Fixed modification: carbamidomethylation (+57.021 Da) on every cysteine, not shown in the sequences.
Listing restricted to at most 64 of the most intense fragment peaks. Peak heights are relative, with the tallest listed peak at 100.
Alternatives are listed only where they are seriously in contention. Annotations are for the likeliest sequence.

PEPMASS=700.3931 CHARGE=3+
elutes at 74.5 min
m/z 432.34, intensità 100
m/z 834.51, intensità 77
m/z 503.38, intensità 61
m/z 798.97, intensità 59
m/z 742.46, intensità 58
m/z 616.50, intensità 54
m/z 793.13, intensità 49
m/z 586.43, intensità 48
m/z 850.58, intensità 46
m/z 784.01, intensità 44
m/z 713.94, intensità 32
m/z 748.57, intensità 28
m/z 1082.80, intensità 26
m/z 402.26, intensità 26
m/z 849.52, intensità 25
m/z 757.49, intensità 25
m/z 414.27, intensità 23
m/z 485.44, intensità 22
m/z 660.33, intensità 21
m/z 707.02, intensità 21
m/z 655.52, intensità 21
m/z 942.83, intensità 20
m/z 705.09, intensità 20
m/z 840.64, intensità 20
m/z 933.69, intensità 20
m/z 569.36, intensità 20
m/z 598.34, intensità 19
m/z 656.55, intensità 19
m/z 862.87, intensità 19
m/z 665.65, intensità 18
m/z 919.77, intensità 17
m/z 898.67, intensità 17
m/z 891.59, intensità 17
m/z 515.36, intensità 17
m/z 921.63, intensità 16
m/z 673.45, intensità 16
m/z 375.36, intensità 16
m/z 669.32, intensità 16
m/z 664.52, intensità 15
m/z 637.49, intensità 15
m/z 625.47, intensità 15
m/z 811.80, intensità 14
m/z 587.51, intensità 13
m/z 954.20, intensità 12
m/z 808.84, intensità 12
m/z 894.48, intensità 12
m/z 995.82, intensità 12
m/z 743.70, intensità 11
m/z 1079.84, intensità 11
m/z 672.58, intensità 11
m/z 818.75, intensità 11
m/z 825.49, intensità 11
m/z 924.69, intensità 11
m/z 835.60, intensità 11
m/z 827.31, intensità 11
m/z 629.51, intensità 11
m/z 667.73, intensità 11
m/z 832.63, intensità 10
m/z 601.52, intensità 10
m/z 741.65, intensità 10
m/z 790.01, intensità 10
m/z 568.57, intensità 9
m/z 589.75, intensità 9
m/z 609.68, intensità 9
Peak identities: y3 = 375.36, y4 = 432.34, y5 = 503.38, y6 = 616.50, y8 = 850.58, y9 = 921.63, y13(2+) = 665.65, y14(2+) = 713.94, y15(2+) = 757.49, y16(2+) = 793.13, y18(2+) = 942.83, b3 = 402.26, b4 = 515.36, b5 = 586.43, b6 = 673.45, b12(2+) = 625.47, b13(2+) = 707.02, b14(2+) = 742.46, b15(2+) = 798.97, b16(2+) = 834.51, b5-17 = 569.36, b8-18 or y17(2+) = 849.52, b5 M+1 = 587.51
What it could be: {"TNWLASPPLVVAYALAGSVR(me)": "85%", "anything else": "15%"}
Calculated mass: 2098.1575 Da | Error: -0.0 ppm | Matched intensity: 56% | Bonds covered: 13 of 19 | Residues the ladder does not order: T1-N2, P8-V11, S18-R20

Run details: Digested with trypsin. Fragment tolerance: 0.5 m/z.